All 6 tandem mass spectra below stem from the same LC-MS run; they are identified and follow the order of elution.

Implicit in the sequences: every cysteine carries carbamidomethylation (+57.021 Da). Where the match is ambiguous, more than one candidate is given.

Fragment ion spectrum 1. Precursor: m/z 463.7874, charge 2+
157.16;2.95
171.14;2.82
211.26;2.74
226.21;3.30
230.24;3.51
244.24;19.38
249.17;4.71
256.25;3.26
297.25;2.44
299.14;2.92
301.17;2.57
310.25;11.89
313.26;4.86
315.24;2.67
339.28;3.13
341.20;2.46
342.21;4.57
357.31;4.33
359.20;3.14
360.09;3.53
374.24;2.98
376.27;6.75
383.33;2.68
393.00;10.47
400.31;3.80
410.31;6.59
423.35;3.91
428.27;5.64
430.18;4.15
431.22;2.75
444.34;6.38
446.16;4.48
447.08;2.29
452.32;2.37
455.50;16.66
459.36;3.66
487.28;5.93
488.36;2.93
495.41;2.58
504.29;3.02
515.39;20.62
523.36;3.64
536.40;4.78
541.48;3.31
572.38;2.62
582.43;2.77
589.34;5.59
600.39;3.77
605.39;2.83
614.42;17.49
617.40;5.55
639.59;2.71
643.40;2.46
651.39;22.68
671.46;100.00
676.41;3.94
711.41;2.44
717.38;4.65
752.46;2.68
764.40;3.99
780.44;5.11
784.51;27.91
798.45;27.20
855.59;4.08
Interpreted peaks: 244.24 (y2 +PK) | 357.31 (y3 +L) | 444.34 (y4 +S) | 515.39 (y5 +A) | 614.42 (y6 +V) | 671.46 (y7 +G) | 784.51 (y8 +I) | 393.00 (y8 2+) | 855.59 (y9 +A) | 256.25 (b3 +AAI) | 313.26 (b4 +G) | 780.44 (b9) | 226.21 (y2-H2O) | 339.28 (y3-H2O)
Best match: AAIGVASLPK (99%)
Chemical formula: C42H75N11O12
Monoisotopic mass: 925.5597 Da
Intensity explained: 49%
Bonds covered: 9 of 9
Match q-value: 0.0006
Neutral mass: 925.560 Da
Order not fixed by the main ion series: none

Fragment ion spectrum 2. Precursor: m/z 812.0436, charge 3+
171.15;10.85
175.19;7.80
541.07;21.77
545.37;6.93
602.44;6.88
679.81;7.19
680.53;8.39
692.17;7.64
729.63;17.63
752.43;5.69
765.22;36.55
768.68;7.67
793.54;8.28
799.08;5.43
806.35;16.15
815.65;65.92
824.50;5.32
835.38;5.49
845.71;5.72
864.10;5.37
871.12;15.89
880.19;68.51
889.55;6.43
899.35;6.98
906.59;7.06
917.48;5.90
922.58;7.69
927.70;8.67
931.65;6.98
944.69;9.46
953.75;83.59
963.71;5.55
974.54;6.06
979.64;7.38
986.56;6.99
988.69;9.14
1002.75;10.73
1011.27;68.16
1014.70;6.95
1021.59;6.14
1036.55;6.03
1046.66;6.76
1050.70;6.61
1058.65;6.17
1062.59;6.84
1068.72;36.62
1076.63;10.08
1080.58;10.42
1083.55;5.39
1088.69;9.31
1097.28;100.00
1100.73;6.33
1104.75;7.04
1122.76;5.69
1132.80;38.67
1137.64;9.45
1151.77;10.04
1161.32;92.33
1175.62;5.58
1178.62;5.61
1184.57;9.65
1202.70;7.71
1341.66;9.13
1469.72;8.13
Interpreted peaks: 175.19 (y1 +R) | 979.64 (y7) | 1080.58 (y8 +T) | 541.07 (y8 2+) | 679.81 (y10 2+ +YD) | 729.63 (y11 2+ +V) | 765.22 (y12 2+ +A) | 815.65 (y13 2+ +T) | 880.19 (y14 2+ +E) | 953.75 (y15 2+ +F) | 1011.27 (y16 2+ +D) | 1068.72 (y17 2+ +D) | 1097.28 (y18 2+ +G) | 1132.80 (y19 2+ +A) | 1161.32 (y20 2+ +G) | 171.15 (b2 +LG) | 906.59 (b9) | 1076.63 (b11 +AV) | 1062.59 (y8-H2O) | 1178.62 (y9-NH3) | 1341.66 (y10-NH3) | 944.69 (y15-H2O 2+)
Best match: LGAGDDFETAVYDTQREYIDR (99%)
Chemical formula: C105H156N28O39
Monoisotopic mass: 2433.1084 Da
Intensity explained: 70%
Bonds covered: 14 of 20
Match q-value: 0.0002
Neutral mass: 2433.109 Da
Order not fixed by the main ion series: Y12-D13, Q15-D20

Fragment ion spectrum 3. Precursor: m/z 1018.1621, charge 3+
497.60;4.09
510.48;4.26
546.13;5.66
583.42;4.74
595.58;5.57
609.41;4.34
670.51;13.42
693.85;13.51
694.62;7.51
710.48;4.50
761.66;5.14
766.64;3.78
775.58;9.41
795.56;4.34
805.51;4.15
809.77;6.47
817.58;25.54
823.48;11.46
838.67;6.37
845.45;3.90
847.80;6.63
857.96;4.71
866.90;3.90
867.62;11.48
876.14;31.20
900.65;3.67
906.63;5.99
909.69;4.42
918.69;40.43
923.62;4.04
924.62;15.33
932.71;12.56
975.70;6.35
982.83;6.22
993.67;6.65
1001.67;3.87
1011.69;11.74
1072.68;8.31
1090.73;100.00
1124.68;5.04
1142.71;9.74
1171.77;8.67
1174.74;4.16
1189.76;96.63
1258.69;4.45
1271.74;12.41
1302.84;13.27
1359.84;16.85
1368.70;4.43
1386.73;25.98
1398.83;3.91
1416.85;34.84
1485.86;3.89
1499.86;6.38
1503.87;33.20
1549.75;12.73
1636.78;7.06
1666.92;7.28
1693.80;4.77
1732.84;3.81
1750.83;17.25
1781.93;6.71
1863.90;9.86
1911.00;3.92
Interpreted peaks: 583.42 (y5) | 670.51 (y6 +S) | 817.58 (y7 +F) | 918.69 (y8 +T) | 510.48 (y9 2+ +T) | 1090.73 (y10 +A) | 1189.76 (y11 +V) | 595.58 (y11 2+) | 1302.84 (y12 +I) | 1359.84 (y13 +G) | 1416.85 (y14 +G) | 1503.87 (y15 +S) | 1666.92 (y16 +Y) | 1781.93 (y17 +D) | 1911.00 (y18 +E) | 609.41 (b5) | 710.48 (b6 +T) | 823.48 (b7 +L) | 924.62 (b8 +T) | 1011.69 (b9 +S) | 1142.71 (b10 +M) | 1271.74 (b11 +E) | 1386.73 (b12 +D) | 693.85 (b12 2+) | 1549.75 (b13 +Y) | 775.58 (b13 2+) | 1636.78 (b14 +S) | 1693.80 (b15 +G) | 1750.83 (b16 +G) | 876.14 (b16 2+) | 1863.90 (b17 +I) | 932.71 (b17 2+) | 900.65 (y8-H2O) | 1001.67 (y9-H2O) | 1072.68 (y10-H2O) | 1171.77 (y11-H2O) | 1398.83 (y14-H2O) | 1485.86 (y15-H2O) | 805.51 (b7-H2O) | 906.63 (b8-H2O) | 993.67 (b9-H2O) | 1124.68 (b10-H2O) | 1368.70 (b12-H2O) | 838.67 (b15-H2O 2+) | 1732.84 (b16-H2O)
Best match: KHVEDTLTSMEDYSGGIVATTFSSHIAR (99%)
Chemical formula: C131H206N36O46S
Monoisotopic mass: 3051.4608 Da
Intensity explained: 87%
Bonds covered: 19 of 27
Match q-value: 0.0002
Neutral mass: 3051.464 Da
Order not fixed by the main ion series: K1-D5, S24-R28

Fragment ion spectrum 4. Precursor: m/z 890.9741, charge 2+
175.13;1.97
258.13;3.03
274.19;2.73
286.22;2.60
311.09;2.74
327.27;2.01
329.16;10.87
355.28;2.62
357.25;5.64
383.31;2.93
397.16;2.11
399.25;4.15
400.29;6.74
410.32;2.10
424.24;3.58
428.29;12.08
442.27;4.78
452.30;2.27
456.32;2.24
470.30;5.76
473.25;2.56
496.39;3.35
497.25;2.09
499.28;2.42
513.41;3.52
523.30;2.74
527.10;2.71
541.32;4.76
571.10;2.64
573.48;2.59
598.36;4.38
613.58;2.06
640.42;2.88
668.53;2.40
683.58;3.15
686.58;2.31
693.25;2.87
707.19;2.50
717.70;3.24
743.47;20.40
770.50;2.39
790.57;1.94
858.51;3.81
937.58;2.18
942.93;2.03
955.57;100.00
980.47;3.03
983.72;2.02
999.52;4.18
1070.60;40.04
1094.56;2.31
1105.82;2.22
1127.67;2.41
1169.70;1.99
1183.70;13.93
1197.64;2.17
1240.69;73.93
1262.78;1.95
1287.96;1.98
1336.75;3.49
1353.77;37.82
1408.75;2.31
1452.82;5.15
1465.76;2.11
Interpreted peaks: 175.13 (y1 +R) | 274.19 (y2 +V) | 573.48 (y5 +VAE) | 686.58 (y6 +L) | 743.47 (y7 +G) | 858.51 (y8 +D) | 955.57 (y9 +P) | 1070.60 (y10 +D) | 1183.70 (y11 +L) | 1240.69 (y12 +G) | 1353.77 (y13 +L) | 1452.82 (y14 +V) | 329.16 (b4) | 428.29 (b5 +V) | 541.32 (b6 +L) | 598.36 (b7 +G) | 456.32 (y4-H2O) | 937.58 (y9-H2O) | 1336.75 (y13-NH3) | 311.09 (b4-H2O) | 410.32 (b5-H2O) | 523.30 (b6-H2O) | 400.29 (a5) | 513.41 (a6) | 683.58 (a8)
Best match: AAADVLGLDPDGLVAEVR (99%)
Chemical formula: C77H129N21O27
Monoisotopic mass: 1779.9367 Da
Intensity explained: 77%
Bonds covered: 12 of 17
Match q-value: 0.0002
Neutral mass: 1779.934 Da
Order not fixed by the main ion series: A1-D4, V14-E16

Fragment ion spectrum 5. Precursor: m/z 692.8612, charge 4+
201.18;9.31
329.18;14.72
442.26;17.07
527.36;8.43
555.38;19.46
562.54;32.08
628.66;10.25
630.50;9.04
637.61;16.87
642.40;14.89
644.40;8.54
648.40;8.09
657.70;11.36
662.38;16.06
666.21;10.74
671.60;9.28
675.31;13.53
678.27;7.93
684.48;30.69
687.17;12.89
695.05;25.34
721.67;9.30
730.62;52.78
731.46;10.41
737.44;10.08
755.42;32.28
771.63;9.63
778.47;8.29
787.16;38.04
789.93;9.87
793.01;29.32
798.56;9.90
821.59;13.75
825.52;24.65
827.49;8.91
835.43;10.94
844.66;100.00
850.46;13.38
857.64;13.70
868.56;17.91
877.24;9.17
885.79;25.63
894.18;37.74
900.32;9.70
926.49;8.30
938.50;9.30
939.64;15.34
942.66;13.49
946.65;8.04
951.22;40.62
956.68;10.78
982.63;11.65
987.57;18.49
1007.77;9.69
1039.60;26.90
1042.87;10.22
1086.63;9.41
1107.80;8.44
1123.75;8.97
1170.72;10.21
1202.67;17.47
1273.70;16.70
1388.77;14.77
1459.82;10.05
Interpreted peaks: 662.38 (y5) | 825.52 (y6 +Y) | 938.50 (y7 +L) | 1039.60 (y8 +T) | 1202.67 (y9 +Y) | 1273.70 (y10 +A) | 637.61 (y10 2+) | 1388.77 (y11 +D) | 695.05 (y11 2+) | 1459.82 (y12 +A) | 730.62 (y12 2+) | 787.16 (y13 2+ +L) | 844.66 (y14 2+ +D) | 894.18 (y15 2+ +V) | 951.22 (y16 2+ +N) | 1007.77 (y17 2+ +L) | 1107.80 (y19 2+ +EA) | 201.18 (b2 +AE) | 329.18 (b3 +Q) | 442.26 (b4 +I) | 555.38 (b5 +I) | 684.48 (b6 +E) | 755.42 (b7 +A) | 868.56 (b8 +L) | 982.63 (b9 +N) | 644.40 (y5-H2O) | 835.43 (y14-H2O 2+) | 737.44 (b7-H2O) | 850.46 (b8-H2O) | 527.36 (a5)
Best match: AEQIIEALNVDLADAYTLYHQLHK (99%)
Chemical formula: C125H194N32O39
Monoisotopic mass: 2767.4181 Da
Intensity explained: 61%
Bonds covered: 18 of 23
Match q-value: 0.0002
Neutral mass: 2767.416 Da
Order not fixed by the main ion series: A1-E2, H20-K24

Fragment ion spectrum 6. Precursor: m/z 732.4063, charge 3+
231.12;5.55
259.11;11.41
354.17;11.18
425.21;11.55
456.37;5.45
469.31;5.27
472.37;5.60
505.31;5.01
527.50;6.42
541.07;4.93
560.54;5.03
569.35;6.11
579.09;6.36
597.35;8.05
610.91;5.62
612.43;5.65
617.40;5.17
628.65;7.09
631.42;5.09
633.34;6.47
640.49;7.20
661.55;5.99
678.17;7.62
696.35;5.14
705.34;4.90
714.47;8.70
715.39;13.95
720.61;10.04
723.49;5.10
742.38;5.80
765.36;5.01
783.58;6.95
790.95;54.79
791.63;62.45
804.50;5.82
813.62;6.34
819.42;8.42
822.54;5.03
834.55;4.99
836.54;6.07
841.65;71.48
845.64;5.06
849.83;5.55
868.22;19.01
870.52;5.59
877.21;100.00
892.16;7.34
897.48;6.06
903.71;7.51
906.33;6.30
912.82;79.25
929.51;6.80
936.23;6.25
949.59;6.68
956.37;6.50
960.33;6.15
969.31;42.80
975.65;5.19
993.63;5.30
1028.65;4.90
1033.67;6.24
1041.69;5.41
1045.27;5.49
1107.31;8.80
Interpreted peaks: 678.17 (y12 2+) | 790.95 (y14 2+ +PE) | 841.65 (y15 2+ +T) | 877.21 (y16 2+ +A) | 912.82 (y17 2+ +A) | 969.31 (y18 2+ +L) | 1033.67 (y19 2+ +E) | 259.11 (b2 +EE) | 354.17 (b3-H2O) | 425.21 (b4-H2O) | 597.35 (b6-H2O) | 231.12 (a2)
Best match: EELAATPEVIGEAVQTILRR (90%)
Chemical formula: C95H163N27O32
Monoisotopic mass: 2194.1957 Da
Intensity explained: 51%
Bonds covered: 7 of 19
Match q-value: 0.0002
Neutral mass: 2194.197 Da
Order not fixed by the main ion series: P7-E8, V9-R20

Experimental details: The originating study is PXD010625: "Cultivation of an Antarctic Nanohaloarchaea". Conditions of this sample: run type: fraction series; organism: Candidatus Nanohaloarchaeum antarcticus with Halorubrum lacusprofundi (enrichment co-culture); material: cells (whole cell protein extract); extract: SDS-PAGE gel slice, in-gel trypsin digest; fraction: gel slice 52-95 kDa. Proteins were subjected to digestion with trypsin. Instrument: Orbitrap Fusion Lumos. Low-resolution MS/MS; allow 0.5 m/z on fragment masses.